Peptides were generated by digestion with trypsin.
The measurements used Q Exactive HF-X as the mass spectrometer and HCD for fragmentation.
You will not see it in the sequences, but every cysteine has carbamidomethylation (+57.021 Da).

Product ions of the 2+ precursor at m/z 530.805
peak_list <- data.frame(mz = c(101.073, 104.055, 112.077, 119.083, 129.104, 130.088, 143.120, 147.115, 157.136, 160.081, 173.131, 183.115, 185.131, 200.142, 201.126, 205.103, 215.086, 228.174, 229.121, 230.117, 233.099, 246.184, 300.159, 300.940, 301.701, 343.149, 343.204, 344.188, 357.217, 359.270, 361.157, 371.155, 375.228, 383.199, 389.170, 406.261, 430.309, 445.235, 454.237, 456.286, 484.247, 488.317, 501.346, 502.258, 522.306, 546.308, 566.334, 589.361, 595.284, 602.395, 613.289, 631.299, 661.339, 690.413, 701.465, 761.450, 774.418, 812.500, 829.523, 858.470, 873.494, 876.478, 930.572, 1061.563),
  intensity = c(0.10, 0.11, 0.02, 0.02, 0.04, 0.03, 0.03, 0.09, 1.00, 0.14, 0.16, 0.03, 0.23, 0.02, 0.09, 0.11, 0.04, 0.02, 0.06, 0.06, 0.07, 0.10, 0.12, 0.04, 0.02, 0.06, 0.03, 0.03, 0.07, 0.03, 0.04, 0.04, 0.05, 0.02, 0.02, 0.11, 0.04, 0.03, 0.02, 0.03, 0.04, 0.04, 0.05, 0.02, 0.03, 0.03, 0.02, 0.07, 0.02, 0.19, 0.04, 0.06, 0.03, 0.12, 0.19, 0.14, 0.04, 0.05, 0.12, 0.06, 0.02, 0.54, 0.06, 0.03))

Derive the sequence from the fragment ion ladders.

The precursor appears at m/z 530.805 with charge 2+; its neutral mass is 1059.595 Da.

Series: y; read from: C-terminus; start: water plus a proton (19.018):
y1 147.115: +128.097 = K
y2 246.184: +99.069 = V
y3 375.228: +129.044 = E
y4 488.317: +113.089 = L/I
y5 589.361: +101.044 = T
y6 690.413: +101.052 = T
y7 761.450: +71.037 = A
y8 876.478: +115.028 = D
Step from the final y ion to the whole peptide (MH+): 184.12 = a gap consistent with A + L/I

Beginning at a proton (1.007), read the b ions from the N-terminus:
b2 185.131: +184.124 = a gap consistent with A + L/I
b3 300.159: +115.028 = D

Together the steps give [184.124]DATTLEVK, with each open stretch written as its mass. L stands for leucine or isoleucine, which have the same mass.

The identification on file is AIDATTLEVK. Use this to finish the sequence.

184.124 Da is AI, whose residues add up to 184.121.
Total: 1059.581 Da calculated, 1059.595 Da from the precursor.

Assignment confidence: 99%
Interpreted peaks: 157.136: a2, 876.478: y8, 185.131: b2, 761.450: y7, 300.159: b3, 690.413: y6, 246.184: y2, 201.126: int ID-CO, 147.115: y1, 357.217: y3-H2O, 589.361: y5, 229.121: int ID, 858.470: y8-H2O, 375.228: y3, 129.104: y1-H2O, 488.317: y4, 130.088: y1-NH3, 445.235: int TTLE, 344.188: int TLE, 454.237: b5-H2O, 389.170: int DATT, 228.174: y2-H2O